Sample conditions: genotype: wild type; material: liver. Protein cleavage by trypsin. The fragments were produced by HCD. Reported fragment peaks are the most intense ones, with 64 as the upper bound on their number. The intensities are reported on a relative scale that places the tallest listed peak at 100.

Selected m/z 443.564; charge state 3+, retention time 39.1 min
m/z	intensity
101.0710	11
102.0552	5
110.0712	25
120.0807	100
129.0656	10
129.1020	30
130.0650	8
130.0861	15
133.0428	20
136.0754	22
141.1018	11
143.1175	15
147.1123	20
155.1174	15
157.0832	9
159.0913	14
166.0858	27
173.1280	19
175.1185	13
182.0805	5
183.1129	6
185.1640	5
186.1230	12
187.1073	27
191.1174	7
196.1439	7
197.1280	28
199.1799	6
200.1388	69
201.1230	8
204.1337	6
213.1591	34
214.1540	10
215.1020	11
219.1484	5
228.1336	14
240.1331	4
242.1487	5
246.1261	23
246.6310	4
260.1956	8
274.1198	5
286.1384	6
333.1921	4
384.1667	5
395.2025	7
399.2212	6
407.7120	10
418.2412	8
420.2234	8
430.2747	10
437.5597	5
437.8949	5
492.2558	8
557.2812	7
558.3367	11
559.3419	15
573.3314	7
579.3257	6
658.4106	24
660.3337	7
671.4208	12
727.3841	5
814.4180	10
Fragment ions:
y1 +K 147.1123
y2 +W 333.1921
y3 +S 420.2234
y4 +H 557.2812
y6 +GL 727.3841
y7 +S 814.4180
y7²⁺ 407.7120
b2 +QI 242.1487
y1-H2O 129.1020
y1-NH3 130.0861
b3-H2O 384.1667
a1 101.0710
a2 214.1540
p-H2O³⁺ 437.5597
imm H 110.0712
imm C(cam) 133.0428
imm W 159.0913
p-H2O³⁺ M+1 437.8949
Proposed peptide: QIC[+57.0215]LSGLHSWK
Confidence: 0.99
Molecular formula: C59H93N17O16S; Theoretical neutral mass: 1327.6707 Da; Backbone bonds with an ion: 7 of 10